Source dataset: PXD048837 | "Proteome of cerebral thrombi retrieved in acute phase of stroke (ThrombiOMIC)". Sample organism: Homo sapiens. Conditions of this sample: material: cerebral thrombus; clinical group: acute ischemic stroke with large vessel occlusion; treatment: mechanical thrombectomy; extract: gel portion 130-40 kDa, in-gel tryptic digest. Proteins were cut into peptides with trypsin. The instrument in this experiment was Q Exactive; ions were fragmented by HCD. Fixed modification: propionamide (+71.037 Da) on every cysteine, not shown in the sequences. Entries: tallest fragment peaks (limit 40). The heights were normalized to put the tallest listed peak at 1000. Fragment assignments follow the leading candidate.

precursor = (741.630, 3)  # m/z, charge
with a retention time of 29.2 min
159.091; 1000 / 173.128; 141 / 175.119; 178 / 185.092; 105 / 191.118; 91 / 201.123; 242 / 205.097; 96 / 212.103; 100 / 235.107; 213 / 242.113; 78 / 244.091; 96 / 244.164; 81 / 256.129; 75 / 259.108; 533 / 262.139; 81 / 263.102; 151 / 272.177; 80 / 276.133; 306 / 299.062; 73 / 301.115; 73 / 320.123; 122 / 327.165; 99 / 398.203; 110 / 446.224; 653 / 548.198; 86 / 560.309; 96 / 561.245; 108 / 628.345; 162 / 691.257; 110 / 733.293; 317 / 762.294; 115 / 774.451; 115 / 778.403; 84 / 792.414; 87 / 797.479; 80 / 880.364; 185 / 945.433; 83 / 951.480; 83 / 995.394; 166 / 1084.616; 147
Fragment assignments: a2 (191.118), int(GDA) (244.091), y2 (262.139), b3 (276.133), int(AGGD) (301.115), int(FDG) (320.123), y4 (446.224), y5 (561.245), b8 (691.257), y7 (733.293), b9 (762.294), y8 (880.364), y9 (995.394)
Peptide call: FAGGDAGDAFDGFDFGDDPSDK (good, 90%)
Modified residues: none | Chemical formula: C97H127N23O38 | Explained intensity: 36% | Cleavages seen: 9 of 21 | Organism: Homo sapiens | Residues whose order the peaks leave open: F1-G3, G4-D8, F10-F13, G16-D17, P19-S20, D21-K22